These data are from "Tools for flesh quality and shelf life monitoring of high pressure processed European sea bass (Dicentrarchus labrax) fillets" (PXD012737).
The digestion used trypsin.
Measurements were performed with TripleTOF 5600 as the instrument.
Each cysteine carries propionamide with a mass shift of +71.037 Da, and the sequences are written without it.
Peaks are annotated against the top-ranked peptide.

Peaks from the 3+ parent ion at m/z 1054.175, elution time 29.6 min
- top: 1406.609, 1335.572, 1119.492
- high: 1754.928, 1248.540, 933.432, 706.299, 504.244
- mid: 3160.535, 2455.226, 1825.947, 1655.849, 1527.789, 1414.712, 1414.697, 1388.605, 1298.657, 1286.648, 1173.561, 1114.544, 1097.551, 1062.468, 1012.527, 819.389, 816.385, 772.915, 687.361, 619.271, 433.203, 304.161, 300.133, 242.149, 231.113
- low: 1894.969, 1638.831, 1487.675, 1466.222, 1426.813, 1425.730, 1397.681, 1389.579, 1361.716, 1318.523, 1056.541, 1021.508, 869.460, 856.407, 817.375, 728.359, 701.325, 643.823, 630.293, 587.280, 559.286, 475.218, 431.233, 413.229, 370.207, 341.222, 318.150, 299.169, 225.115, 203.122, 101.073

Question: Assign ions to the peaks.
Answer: {"1406.609": "y13", "1119.492": "y10", "1335.572": "y12", "706.299": "y6", "1248.540": "y11", "933.432": "y8", "1754.928": "b15", "504.244": "y4", "1062.468": "y9", "1655.849": "b14", "1388.605": "y13-H2O", "1825.947": "b16", "619.271": "y5", "3160.535": "prec", "1414.697": "b12", "819.389": "y7", "1286.648": "b11", "304.161": "y2", "1527.789": "b13", "1173.561": "b10", "433.203": "y3", "2455.226": "b22", "816.385": "b7", "300.133": "b3-H2O", "242.149": "LQ internal", "1114.544": "b20 2+", "231.113": "b2", "1012.527": "b18-H2O 2+", "687.361": "b6", "203.122": "a2", "1021.508": "b18 2+", "318.150": "b3", "559.286": "b5", "869.460": "b15-NH3 2+", "341.222": "LQV internal", "413.229": "b4-H2O", "1397.681": "b12-NH3", "1638.831": "b14-NH3", "1894.969": "b17-H2O", "370.207": "LQQ internal", "643.823": "b11 2+", "431.233": "b4", "1487.675": "y14-H2O", "1389.579": "y13-NH3", "817.375": "y15 2+", "1318.523": "y12-NH3", "587.280": "b10 2+"}

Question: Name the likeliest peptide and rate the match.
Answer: MVSLQQEKNDLQLQVASEGENLSDAEER
Chance of being right: 0.99

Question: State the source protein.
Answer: Myosin heavy chain, fast skeletal muscle (LOC127353475, A0A8P4GDD8), residues 872 to 899; the same sequence is also encoded elsewhere (other genes: 5).

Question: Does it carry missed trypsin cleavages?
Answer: missed=1; after K8.

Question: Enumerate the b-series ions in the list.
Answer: b2, b3, b4, b5, b6, b7, b10, b11, b12, b13, b14, b15, b16, b18, b20 and b22.

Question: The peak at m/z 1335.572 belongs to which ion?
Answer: m/z 1335.572 is identified as y12, representing the last 12 residues (SEGENLSDAEER), charge 1+.